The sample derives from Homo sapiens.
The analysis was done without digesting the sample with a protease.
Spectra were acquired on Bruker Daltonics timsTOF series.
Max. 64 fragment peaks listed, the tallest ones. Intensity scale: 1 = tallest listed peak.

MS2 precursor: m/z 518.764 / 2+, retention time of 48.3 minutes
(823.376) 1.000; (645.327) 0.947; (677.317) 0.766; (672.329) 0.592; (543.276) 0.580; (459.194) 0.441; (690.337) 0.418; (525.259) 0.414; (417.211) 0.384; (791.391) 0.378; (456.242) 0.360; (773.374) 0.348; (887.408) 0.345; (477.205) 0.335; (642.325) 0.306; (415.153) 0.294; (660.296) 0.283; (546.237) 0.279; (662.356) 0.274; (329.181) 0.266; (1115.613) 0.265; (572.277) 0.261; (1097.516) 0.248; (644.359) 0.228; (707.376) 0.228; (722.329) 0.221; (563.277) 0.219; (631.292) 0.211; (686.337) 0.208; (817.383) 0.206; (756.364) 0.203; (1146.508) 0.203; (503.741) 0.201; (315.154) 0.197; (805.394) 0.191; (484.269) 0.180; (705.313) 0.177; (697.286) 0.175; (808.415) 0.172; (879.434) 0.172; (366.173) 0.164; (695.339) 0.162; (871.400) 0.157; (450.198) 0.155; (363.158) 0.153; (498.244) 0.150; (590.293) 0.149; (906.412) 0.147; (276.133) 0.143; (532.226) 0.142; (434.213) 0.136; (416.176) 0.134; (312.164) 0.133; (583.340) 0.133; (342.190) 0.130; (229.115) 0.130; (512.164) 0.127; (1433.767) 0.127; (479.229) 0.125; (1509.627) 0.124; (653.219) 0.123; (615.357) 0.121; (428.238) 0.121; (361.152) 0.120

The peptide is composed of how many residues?
Length: 9 residues.

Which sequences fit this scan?
DIINSFQSI - 98%

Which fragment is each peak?
677.317,y6-H2O
672.329,b6-H2O
543.276,b5
690.337,b6
525.259,b5-H2O
791.391,y7-NH3
456.242,b4
887.408,b8-H2O
477.205,NSFQ internal
329.181,y3-H2O
563.277,y5-H2O
808.415,y7
695.339,y6
450.198,SFQS internal
363.158,SFQ internal
342.190,b3
229.115,b2

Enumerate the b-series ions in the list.
b2, b3, b4, b5 and b6.